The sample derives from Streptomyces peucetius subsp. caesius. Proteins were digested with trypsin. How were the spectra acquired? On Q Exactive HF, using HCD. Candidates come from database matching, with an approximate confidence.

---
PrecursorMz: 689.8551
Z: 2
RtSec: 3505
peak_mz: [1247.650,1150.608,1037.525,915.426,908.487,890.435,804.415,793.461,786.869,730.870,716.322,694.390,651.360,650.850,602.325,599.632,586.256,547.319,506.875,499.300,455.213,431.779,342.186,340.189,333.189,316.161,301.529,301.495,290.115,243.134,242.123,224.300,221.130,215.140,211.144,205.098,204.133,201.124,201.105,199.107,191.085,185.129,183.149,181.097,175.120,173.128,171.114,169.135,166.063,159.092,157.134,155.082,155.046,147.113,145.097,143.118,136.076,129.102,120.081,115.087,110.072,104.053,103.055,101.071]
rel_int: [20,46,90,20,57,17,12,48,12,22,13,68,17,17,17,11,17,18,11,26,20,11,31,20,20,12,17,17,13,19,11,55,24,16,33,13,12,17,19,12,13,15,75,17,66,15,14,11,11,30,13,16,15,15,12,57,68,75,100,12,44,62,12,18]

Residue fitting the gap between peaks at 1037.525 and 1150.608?
A difference of 113.083 is observed; it matches leucine or isoleucine (L/I), residue mass 113.084.

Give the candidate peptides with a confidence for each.
MPIEDVFTITGR (confident, 99%)

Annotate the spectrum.
immonium F (120.081), y9 (1037.525), y6 (694.390), y1 (175.120), immonium M (104.053), y8 (908.487), y7 (793.461), y10 (1150.608), b3 (342.186), b8-H2O (915.426), int. PIED (455.213), y3 (333.189), int. PIE (340.189), y11 (1247.650), a2 (201.105), y5 (547.319), b5 (586.256), y3-NH3 (316.161)

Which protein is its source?
Elongation factor Tu (tuf, A0ABY6ICY7), residues 215 to 226.

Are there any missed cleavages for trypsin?
Count: 0.

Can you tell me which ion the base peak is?
What appears at m/z 120.081 is immonium F, namely the immonium ion of phenylalanine.